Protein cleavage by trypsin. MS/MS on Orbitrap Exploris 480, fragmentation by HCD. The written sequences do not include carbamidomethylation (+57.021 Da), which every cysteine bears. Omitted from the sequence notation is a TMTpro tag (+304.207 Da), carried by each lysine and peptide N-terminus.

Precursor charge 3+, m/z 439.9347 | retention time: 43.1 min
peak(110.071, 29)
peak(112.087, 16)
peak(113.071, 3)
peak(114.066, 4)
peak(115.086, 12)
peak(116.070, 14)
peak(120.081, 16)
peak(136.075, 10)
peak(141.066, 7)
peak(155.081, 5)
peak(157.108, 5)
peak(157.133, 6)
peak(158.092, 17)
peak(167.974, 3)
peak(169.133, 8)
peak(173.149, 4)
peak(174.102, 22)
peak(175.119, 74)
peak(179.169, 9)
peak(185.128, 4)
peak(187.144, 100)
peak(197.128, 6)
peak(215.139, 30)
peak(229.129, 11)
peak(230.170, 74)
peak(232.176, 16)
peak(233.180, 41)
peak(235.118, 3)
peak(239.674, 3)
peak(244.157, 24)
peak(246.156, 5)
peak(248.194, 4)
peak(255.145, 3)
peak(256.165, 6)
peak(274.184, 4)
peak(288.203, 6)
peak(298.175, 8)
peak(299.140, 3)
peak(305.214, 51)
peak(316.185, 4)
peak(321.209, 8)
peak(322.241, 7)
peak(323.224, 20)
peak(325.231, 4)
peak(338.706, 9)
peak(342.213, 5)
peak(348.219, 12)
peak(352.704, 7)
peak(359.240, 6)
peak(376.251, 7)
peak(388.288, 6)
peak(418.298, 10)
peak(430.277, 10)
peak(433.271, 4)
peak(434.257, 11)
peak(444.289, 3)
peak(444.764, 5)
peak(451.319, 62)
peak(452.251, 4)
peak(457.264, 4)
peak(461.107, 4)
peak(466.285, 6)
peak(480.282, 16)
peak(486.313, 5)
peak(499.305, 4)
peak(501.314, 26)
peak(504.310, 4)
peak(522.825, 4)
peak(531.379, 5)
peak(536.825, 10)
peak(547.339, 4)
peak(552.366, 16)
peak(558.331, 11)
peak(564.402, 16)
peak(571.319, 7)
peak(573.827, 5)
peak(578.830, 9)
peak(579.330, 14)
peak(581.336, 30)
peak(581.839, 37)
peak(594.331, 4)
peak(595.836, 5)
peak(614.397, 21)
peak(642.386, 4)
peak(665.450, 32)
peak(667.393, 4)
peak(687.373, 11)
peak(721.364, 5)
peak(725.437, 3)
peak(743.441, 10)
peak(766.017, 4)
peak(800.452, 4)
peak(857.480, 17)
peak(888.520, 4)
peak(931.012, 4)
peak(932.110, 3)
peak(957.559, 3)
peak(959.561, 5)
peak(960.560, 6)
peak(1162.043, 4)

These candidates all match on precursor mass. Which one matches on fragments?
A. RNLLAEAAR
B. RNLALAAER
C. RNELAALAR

C - RNELAALAR. Number of matched b and y ions: 6 for A, 3 for B and 14 for C.

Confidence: 99%
Fragment assignments:
imm(R-NH3): 112.087
y1-H2O: 157.108
y1-NH3: 158.092
y1: 175.119
y2-NH3: 229.129
y2: 246.156
int LAA: 256.165
cleaved tag: 305.214
y3-NH3: 342.213
b3++: 352.704
y3: 359.240
y4: 430.277
precursor-NH3+++: 434.257
b5++: 444.764
b6++: 480.282
y5: 501.314
b7++: 536.825
b2-NH3: 558.331
y6: 614.397
b3-NH3: 687.373
y7: 743.441
b4-NH3: 800.452
y8: 857.480
b5: 888.520
b6: 959.561
b6 isotope: 960.560